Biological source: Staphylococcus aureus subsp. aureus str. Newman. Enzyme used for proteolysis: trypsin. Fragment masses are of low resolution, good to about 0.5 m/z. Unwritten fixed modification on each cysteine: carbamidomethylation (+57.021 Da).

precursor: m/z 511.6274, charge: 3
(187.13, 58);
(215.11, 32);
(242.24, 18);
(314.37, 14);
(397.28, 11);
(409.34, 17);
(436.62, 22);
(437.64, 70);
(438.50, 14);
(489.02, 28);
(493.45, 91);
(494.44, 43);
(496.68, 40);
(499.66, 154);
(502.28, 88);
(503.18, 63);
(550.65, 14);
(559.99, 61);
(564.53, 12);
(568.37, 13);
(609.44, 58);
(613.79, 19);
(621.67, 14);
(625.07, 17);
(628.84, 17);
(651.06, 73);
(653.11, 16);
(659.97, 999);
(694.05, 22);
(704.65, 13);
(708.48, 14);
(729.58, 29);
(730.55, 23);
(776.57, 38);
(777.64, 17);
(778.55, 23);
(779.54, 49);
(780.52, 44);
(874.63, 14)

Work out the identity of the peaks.
659.97 = y11++, 651.06 = y11-H2O++, 559.99 = y9++, 187.13 = a2, 215.11 = b2, 694.05 = b12++

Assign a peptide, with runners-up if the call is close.
TITVLVETYKTHK, probability 0.99

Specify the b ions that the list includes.
b2 and b12.

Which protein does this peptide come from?
Small ribosomal subunit protein uS17 (rpsQ, A6QJ83), residues 22 to 34.

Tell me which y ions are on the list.
y9 and y11.

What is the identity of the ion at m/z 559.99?
Ion: y9++. m/z: 559.99. Corresponds to the last 9 residues (LVETYKTHK), charge 2+.